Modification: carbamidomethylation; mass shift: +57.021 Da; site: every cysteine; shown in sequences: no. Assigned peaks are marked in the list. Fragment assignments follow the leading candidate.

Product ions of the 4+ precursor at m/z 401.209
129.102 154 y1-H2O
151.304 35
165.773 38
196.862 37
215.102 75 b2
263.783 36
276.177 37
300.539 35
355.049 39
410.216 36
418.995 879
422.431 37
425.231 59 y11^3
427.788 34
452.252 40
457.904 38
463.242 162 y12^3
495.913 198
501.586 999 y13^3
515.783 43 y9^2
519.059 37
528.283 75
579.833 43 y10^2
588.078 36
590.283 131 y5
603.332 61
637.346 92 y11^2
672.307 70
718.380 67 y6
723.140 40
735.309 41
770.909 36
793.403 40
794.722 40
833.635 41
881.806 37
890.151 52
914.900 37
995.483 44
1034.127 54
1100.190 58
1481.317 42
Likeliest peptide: VDNDKQALKDEAQK
Match confidence: 0.99
PTMs: none
Formula: C66H112N20O26
Theoretical neutral mass: 1600.8057 Da
Cleavages seen: 7 of 13
Protein: Mitochondrial outer membrane protein OM45 (OM45, P16547)
Species: Saccharomyces cerevisiae

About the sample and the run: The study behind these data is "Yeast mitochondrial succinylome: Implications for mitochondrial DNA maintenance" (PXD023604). The sample comes from Saccharomyces cerevisiae. Conditions of this sample: material: mitochondria (mitoplasts); genotype: wild type; extract: anti-succinyllysine enrichment. Enzymatic digestion was performed using trypsin. Tandem mass spectra were obtained on LTQ Orbitrap Elite by means of HCD fragmentation.